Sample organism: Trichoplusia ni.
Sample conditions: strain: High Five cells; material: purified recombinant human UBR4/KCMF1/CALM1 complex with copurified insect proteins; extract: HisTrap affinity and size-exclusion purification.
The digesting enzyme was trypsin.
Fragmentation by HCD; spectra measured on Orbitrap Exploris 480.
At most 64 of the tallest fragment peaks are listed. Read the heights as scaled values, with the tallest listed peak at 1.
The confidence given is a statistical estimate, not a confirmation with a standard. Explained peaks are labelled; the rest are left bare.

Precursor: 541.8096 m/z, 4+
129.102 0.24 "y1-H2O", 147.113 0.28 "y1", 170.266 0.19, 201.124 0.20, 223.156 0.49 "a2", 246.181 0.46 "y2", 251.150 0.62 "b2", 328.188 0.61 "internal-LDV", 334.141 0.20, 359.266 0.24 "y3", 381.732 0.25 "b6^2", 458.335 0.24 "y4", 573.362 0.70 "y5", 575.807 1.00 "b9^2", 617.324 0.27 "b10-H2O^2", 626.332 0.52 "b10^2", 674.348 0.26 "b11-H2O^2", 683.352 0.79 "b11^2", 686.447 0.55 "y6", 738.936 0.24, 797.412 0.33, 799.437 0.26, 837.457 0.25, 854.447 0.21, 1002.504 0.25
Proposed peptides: {"HILLRELC[+57.0215]DTNILDVLVK": 0.99}
Chemical formula: C96H166N26O28S | Mass error: +0.3 ppm | Bond coverage: 11 of 17 | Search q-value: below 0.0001 | Source protein: Tight junction protein ZO-1-like isoform X1 (LOC113499368, A0A7E5W4N3) | Position in protein: 16-33 | Organism: Trichoplusia ni | Measured neutral mass: 2163.209 Da